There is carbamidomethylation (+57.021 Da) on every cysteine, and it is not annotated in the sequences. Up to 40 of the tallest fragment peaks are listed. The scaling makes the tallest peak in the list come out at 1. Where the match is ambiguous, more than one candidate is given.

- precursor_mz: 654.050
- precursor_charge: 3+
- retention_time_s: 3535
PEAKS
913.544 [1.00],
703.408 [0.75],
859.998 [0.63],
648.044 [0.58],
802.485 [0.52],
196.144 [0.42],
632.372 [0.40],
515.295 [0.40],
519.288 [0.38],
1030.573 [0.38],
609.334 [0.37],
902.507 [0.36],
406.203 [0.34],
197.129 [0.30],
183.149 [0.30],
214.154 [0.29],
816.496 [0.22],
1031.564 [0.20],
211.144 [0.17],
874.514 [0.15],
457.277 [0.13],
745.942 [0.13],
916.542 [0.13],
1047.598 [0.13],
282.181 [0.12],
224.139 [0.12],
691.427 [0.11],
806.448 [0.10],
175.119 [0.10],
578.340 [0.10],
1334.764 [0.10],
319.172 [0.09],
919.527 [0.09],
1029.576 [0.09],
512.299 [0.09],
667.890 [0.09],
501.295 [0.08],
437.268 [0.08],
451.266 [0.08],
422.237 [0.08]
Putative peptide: QLDIRPPVQPLALLSGSR
Reliability: 99%
Alternatives: none
Mods: none
Calculated monoisotopic mass: 1959.1265 Da
Matched intensity: 88%
Bond coverage: 14 of 17
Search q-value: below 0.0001
Observed mass: 1959.128 Da
Order taken from the database: P6-V8, G16-S17
Explained peaks:
175.119	y1
183.149	internal-PL-28
197.129	internal-PV
211.144	internal-PL
214.154	a2
224.139	b2-18
282.181	internal-PLA
319.172	y3
406.203	y4
422.237	internal-PPVQ
451.266	b8-18^2
457.277	y9^2
512.299	y10-18^2
515.295	b9-18^2
519.288	y5
609.334	b5-17
632.372	y6
648.044	parent-18^3
667.890	y13^2
703.408	y7
745.942	y14^2
802.485	y15^2
816.496	y8
859.998	y16^2
902.507	b8-17
913.544	y9
916.542	y17^2
919.527	b8
1029.576	b9-18
1030.573	b9-17
1047.598	b9
1334.764	y13

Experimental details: The peptides come from proteins digested with trypsin. For these measurements the instrument was Q Exactive and fragmentation was done by HCD.